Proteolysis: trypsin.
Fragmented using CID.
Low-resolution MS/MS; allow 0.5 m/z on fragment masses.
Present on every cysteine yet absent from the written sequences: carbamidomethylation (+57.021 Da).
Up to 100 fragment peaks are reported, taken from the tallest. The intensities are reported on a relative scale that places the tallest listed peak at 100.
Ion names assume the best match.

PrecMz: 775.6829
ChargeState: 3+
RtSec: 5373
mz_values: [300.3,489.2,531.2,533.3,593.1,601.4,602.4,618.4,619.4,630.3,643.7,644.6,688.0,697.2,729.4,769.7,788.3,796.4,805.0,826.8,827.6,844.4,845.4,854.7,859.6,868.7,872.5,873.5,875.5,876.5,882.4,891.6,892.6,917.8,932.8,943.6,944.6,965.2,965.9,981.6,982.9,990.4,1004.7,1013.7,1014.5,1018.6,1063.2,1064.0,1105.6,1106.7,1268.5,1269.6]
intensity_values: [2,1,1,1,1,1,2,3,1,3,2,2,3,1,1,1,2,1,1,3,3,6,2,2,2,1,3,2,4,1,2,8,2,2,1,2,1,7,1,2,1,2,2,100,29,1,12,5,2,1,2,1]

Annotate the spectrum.
y6 = 630.3, y8 +DV = 844.4, y10 +AV = 1014.5, y16^2+ = 826.8, y17^2+ +E = 891.6, y18^2+ +F = 965.2, y19^2+ +P = 1013.7, y20^2+ +V = 1063.2, b3 +TVV = 300.3, b8 = 875.5, b10-H2O = 1105.6, y8 iso1 = 845.4, b8 iso1 = 876.5, b10-H2O iso1 = 1106.7

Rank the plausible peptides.
#1 TVVPFEDSM[Oxidation]TSTAVDVSHDGSK (90%)

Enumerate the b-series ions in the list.
b3 and b8.

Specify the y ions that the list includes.
y6, y8, y10, y16, y17, y18, y19 and y20.

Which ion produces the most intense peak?
m/z 1013.7 is labelled y19^2+, which refers to the last 19 residues (PFEDSMTSTAVDVSHDGSK), charge 2+.

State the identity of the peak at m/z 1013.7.
Assignment for m/z 1013.7: y19^2+, i.e. the last 19 residues (PFEDSMTSTAVDVSHDGSK), charge 2+.